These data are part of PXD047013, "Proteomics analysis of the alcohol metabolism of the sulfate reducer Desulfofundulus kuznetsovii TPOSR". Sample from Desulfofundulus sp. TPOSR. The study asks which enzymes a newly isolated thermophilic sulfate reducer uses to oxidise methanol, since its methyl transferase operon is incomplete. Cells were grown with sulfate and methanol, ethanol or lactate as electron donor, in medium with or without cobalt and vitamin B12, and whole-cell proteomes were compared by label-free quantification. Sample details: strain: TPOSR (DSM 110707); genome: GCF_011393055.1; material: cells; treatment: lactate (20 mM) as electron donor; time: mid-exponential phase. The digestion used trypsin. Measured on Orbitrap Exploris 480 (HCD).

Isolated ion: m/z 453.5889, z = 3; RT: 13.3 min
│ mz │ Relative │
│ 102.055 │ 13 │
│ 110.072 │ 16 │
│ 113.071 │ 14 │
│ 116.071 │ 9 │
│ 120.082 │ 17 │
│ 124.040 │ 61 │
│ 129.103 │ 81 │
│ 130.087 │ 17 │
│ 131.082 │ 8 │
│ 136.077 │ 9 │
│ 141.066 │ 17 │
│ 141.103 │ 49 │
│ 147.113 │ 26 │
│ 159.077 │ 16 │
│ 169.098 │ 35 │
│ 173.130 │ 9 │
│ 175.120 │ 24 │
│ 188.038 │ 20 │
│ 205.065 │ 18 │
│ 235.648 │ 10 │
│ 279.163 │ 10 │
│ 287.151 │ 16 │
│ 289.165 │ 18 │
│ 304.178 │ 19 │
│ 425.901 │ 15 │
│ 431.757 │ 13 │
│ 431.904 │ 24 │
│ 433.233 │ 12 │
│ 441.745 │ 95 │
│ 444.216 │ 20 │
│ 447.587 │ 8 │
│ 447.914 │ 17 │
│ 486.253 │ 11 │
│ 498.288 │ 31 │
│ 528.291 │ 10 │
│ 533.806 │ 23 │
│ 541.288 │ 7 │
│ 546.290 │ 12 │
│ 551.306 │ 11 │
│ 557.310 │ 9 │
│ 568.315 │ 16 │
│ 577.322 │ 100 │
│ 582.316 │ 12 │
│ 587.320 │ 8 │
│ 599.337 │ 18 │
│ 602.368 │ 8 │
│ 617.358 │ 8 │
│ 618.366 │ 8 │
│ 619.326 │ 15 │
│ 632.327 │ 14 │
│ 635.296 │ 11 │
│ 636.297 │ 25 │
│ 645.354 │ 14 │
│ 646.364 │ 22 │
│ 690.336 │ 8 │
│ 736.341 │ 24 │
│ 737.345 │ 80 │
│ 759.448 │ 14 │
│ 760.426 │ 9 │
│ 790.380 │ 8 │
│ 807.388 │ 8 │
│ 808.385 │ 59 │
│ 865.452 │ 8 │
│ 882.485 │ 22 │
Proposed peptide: FRPPTEKDLQK
Assignment confidence: 90%
Modifications: none
Monoisotopic mass: 1357.7354 Da
Error: +7.0 ppm
Cleavages seen: 5 of 10
Protein match: Glycosyltransferase involved in cell wall bisynthesis (SAMN02745219_02886, A0A1M6KH69)
Position in protein: 181-191
Neutral mass: 1357.745 Da
Fragment ions: immonium E = 102.055, immonium F = 120.082, y_1-H2O = 129.103, y_1-NH3 = 130.087, y_1 = 147.113, b_2-NH3 = 287.151, b_2 = 304.178, precursor-H2O+++ = 447.587, precursor-NH3+++ = 447.914, b_8++ = 486.253, b_4 = 498.288, y_9++ = 528.291, b_5-NH3 = 582.316, b_5 = 599.337, y_6 = 760.426